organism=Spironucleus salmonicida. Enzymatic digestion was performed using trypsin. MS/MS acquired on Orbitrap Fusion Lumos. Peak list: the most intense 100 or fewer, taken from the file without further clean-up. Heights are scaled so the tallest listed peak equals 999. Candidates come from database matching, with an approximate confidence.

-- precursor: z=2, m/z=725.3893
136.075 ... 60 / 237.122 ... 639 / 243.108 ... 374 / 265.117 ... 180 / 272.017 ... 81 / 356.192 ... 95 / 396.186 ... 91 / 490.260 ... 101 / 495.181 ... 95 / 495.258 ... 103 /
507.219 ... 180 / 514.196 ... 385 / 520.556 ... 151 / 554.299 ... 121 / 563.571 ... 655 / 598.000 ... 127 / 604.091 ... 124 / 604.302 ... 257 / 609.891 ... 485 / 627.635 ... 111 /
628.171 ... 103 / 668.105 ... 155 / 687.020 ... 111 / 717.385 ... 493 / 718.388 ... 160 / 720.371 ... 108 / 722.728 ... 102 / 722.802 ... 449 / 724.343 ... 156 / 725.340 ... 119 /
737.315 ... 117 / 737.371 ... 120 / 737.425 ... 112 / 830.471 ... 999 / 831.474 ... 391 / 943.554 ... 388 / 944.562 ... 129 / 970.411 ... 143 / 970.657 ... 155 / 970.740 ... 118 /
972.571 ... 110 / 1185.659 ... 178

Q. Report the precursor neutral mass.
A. Multiplying (m/z − 1.00728) by 2 gives a neutral mass of 1448.764 Da.

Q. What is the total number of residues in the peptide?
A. 12 residues.

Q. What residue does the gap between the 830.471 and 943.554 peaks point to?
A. A residue mass of 113.084, that of leucine or isoleucine (L/I), matches the observed gap of 113.083.

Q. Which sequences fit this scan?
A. TYNQILLNSQQK, 99%

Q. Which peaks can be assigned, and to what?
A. y7 (830.471), a2 (237.122), y6 (717.385), y7 13C (831.474), y8 (943.554), int(NQ) (243.108), y5 (604.302), b2 (265.117), b4 (507.219), y10 (1185.659), y6 13C (718.388), y8 13C (944.562), y4 (490.260), int(NQI) (356.192), Y immonium (136.075)

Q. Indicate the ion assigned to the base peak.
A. The signal at m/z 830.471 is annotated y7: the last 7 residues (LLNSQQK), charge 1+.

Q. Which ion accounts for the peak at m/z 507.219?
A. m/z 507.219, ion b4, the first 4 residues (TYNQ), charge 1+.

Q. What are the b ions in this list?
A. b2 and b4.

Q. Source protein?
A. Kinase, CMGC DYRK (SS50377_18361, V6LMW0), residues 21 to 32.